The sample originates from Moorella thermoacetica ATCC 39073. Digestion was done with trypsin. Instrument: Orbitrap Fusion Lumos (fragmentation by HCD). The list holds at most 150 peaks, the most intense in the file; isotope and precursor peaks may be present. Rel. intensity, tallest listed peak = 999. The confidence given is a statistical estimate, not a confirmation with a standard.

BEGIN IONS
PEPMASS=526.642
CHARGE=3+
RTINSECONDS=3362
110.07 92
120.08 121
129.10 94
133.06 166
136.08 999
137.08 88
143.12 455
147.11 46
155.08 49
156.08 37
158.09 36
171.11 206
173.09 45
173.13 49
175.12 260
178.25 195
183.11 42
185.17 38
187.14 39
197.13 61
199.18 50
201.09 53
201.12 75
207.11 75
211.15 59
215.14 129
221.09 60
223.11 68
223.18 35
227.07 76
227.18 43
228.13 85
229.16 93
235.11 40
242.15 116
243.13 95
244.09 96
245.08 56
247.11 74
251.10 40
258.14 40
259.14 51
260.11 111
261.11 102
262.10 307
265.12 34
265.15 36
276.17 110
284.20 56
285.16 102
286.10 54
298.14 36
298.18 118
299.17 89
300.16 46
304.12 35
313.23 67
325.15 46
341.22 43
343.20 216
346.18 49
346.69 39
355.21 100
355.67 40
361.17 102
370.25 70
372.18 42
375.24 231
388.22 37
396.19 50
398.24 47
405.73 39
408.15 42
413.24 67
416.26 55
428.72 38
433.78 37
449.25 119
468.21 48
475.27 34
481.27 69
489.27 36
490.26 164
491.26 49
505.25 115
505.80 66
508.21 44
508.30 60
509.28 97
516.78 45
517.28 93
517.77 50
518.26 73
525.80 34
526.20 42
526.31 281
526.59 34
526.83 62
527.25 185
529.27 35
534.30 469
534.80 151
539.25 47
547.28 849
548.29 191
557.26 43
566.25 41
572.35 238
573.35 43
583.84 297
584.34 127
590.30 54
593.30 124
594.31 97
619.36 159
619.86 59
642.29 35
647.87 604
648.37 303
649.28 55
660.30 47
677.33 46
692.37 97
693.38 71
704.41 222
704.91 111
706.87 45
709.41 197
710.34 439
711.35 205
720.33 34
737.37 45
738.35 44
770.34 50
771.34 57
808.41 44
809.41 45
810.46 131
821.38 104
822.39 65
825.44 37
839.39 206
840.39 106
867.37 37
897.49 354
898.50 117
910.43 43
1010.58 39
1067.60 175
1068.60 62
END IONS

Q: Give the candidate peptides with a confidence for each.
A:
#1 GIIGAVGISTHGVAAVR: 99%

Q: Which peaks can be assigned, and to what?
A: 647.87 y14^2, 534.30 y11^2, 143.12 a2, 897.49 y9, 648.37 y14^2 13C, 583.84 y12^2, 175.12 y1, 572.35 y6, 704.41 y15^2, 171.11 b2, 709.41 y7, 1067.60 y11, 619.36 y13^2, 534.80 y11^2 13C, 810.46 y8, 584.34 y12^2 13C, 449.25 y9^2, 898.50 y9 13C, 242.15 internal-IGA, 704.91 y15^2 13C, 285.16 internal-GAVG, 355.21 y7^2, 110.07 immonium H, 299.17 internal-GVAA, 228.13 internal-GAV, 313.23 a4, 505.80 y10^2, 1068.60 y11 13C, 619.86 y13^2 13C, 284.20 b3, 416.26 y4, 341.22 b4, 573.35 y6 13C, 258.14 internal-GIS, 405.73 y8^2, 1010.58 y10, 346.69 y7-NH3^2, 158.09 y1-NH3

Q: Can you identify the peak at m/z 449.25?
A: m/z 449.25 is y9^2: the last 9 residues (STHGVAAVR), charge 2+.

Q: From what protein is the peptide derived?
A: Aldo/keto reductase (Moth_0964, Q2RJW0), residues 160 to 176; number of other genes with the same peptide: 1.

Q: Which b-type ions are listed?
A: b2, b3 and b4.

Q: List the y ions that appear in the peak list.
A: y1, y4, y6, y7, y8, y9, y10, y11, y12, y13, y14 and y15.